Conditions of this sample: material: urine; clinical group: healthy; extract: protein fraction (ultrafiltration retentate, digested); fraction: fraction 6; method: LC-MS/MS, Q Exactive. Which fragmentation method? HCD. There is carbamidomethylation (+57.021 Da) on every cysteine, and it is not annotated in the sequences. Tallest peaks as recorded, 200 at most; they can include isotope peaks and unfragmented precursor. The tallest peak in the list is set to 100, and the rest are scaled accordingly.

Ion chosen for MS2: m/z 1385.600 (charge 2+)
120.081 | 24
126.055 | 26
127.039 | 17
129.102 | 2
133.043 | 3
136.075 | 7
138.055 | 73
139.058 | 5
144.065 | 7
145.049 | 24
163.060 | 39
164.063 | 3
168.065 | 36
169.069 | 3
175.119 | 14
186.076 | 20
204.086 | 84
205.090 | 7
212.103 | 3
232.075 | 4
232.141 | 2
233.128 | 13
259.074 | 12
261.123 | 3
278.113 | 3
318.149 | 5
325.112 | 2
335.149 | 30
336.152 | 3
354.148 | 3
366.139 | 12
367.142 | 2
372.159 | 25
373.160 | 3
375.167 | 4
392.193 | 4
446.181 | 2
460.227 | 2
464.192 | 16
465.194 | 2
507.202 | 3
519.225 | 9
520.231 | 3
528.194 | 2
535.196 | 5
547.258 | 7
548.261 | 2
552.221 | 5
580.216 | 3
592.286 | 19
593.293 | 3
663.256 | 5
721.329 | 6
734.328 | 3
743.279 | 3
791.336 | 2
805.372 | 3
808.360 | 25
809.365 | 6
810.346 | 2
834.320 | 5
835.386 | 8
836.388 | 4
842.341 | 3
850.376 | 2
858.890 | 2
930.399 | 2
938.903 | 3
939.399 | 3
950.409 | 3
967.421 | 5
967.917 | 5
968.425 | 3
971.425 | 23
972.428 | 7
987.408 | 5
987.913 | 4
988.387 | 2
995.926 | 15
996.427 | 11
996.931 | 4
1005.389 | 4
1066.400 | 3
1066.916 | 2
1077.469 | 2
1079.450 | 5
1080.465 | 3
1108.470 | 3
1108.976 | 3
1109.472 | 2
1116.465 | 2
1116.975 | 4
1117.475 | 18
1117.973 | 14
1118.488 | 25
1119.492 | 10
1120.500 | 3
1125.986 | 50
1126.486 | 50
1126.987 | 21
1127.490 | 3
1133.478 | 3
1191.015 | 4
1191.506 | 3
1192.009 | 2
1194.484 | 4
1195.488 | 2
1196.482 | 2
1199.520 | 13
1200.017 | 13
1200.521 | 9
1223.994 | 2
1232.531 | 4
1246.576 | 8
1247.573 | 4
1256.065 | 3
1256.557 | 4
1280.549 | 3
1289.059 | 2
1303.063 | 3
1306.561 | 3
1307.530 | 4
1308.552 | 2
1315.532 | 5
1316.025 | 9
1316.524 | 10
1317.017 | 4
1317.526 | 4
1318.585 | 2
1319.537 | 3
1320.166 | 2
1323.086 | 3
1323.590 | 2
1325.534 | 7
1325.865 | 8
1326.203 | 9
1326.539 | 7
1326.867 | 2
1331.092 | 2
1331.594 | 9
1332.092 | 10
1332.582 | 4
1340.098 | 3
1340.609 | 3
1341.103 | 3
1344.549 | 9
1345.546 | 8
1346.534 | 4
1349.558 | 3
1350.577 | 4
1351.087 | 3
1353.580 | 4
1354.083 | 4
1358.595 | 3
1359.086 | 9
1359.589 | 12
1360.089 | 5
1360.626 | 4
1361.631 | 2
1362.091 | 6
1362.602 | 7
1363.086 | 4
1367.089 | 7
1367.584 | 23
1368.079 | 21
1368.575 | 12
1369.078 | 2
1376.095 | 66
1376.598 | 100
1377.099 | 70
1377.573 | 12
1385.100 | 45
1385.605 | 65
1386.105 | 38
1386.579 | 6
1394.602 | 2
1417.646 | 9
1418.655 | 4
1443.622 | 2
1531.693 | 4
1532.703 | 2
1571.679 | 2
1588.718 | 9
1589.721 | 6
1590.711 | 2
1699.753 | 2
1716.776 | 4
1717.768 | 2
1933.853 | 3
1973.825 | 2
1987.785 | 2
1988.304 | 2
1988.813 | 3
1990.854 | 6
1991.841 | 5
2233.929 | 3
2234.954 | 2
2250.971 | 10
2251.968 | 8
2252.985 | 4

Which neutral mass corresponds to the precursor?
The value is 2769.185 Da, the product of (m/z − 1.00728) and 2.

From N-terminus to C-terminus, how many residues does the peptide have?
The peptide is 23 residues long.

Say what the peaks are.
175.119 = y1 | 335.149 = y2 | 464.192 = y3 | 592.286 = y4 | 721.329 = y5 | 808.360 = y6 | 971.425 = y7 | 1118.488 = y8 | 1246.576 = y9 | 1360.626 = y10 | 1417.646 = y11 | 1531.693 = y12 | 1588.718 = y13 | 1716.776 = y14 | 858.890 = y14++ | 938.903 = y15++ | 967.421 = y16++ | 1990.854 = y17 | 995.926 = y17++ | 1077.469 = y18++ | 2250.971 = y19 | 1125.986 = y19++ | 1199.520 = y20++ | 1256.065 = y21++ | 1353.580 = b12 | 446.181 = y3-H2O | 791.336 = y6-NH3 | 1571.679 = y13-NH3 | 1699.753 = y14-NH3 | 850.376 = y14-NH3++ | 930.399 = y15-NH3++ | 1973.825 = y17-NH3 | 987.408 = y17-NH3++ | 2233.929 = y19-NH3 | 1116.975 = y19-H2O++ | 1117.475 = y19-NH3++ | 1191.015 = y20-NH3++ | 133.043 = a1 | 1385.605 = prec++ | 278.113 = internal-YGG | 375.167 = internal-PYGG | 535.196 = internal-PYGGC | 663.256 = internal-PYGGCQ | 120.081 = F immonium | 136.075 = Y immonium | 336.152 = y2 iso1 | 465.194 = y3 iso1 | 593.293 = y4 iso1 | 809.365 = y6 iso1 | 939.399 = y15++ iso1 | 967.917 = y16++ iso1 | 968.425 = y16++ iso2 | 972.428 = y7 iso1 | 987.913 = y17-NH3++ iso1 | 996.427 = y17++ iso1 | 996.931 = y17++ iso2 | 1117.973 = y19-NH3++ iso1 | 1119.492 = y8 iso1 | 1120.500 = y8 iso2 | 1126.486 = y19++ iso1 | 1126.987 = y19++ iso2 | 1127.490 = y19++ iso3 | 1200.017 = y20++ iso1 | 1200.521 = y20++ iso2 | 1247.573 = y9 iso1 | 1256.557 = y21++ iso1 | 1361.631 = y10 iso1 | 1386.105 = prec++ iso1 | 1418.655 = y11 iso1 | 1532.703 = y12 iso1 | 1589.721 = y13 iso1 | 1590.711 = y13 iso2 | 1717.768 = y14 iso1 | 1991.841 = y17 iso1 | 2251.968 = y19 iso1 | 2252.985 = y19 iso2

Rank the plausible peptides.
CVLFPYGGCQGNGNKFYSEKECR, probability 90%

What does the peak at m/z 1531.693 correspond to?
Assignment for m/z 1531.693: y12, i.e. the last 12 residues (NGNKFYSEKECR), charge 1+.